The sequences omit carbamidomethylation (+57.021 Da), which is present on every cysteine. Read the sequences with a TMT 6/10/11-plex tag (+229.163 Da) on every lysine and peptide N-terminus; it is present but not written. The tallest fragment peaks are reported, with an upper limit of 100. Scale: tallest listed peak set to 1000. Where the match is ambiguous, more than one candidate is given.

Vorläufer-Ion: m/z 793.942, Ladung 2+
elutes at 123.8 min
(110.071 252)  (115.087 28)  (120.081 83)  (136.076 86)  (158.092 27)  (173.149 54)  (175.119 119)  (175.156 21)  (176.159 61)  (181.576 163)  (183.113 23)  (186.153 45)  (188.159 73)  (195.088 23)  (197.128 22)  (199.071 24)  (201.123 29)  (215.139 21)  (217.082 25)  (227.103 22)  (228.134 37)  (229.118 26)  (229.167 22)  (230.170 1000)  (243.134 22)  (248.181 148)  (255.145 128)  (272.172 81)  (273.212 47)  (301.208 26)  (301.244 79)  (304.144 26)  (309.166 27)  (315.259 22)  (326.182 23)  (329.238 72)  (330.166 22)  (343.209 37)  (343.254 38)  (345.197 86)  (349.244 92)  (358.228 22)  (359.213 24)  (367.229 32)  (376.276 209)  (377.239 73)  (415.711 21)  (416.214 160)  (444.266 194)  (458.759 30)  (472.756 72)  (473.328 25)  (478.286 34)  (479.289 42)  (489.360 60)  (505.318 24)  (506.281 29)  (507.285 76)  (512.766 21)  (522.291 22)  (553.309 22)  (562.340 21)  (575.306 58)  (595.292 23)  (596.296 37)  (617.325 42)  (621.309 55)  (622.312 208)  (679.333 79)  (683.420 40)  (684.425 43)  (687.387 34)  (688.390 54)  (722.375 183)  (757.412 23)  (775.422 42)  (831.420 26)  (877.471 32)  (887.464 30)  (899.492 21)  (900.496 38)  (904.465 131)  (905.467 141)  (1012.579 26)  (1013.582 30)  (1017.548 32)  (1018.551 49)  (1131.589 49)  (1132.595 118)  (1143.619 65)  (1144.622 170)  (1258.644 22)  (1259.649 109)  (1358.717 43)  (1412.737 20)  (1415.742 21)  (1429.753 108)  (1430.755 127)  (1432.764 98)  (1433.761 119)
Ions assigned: 175.119: y1; 272.172: y2; 343.209: y3; 683.420: y6; 899.492: y8; 1012.579: y9; 1143.619: y10; 1258.644: y11; 329.238: b1; 444.266: b2; 575.306: b3; 688.390: b4; 775.422: b5; 904.465: b6; 1017.548: b7; 1131.589: b8; 158.092: y1-NH3; 255.145: y2-NH3; 326.182: y3-NH3; 553.309: y5-NH3; 621.309: y11-NH3^2; 757.412: b5-H2O; 301.244: a1; 330.166: int LSE; 230.170: cleaved tag; 905.467: b6 M+1; 1013.582: y9 M+1
Call: VDMLSEINIAPR, near certain
Modifications: only the fixed ones | Molecular formula: C66[13C]4H120N17[15N]O21S | Calculated monoisotopic mass: 1585.8701 Da | Intensity explained: 37% | Backbone bonds with an ion: 11 of 11 | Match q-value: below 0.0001 | From protein: CCR4-NOT transcription complex subunit 1 (Cnot1, Q6ZQ08) | Position in protein: 2151-2162

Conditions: In terms of species, the sample is from Mus musculus. Sample conditions: strain: C57BL/6J background; material: hippocampus; time: postnatal day 20; extract: total proteome (phospho-enrichment flow-through), high-pH reversed-phase fraction; tmt mix: 5 control and 5 Ndr1/2 double knockout hippocampi; fraction: high-pH fraction 4. The digesting enzyme was trypsin. Data were collected with HCD fragmentation on Orbitrap Eclipse.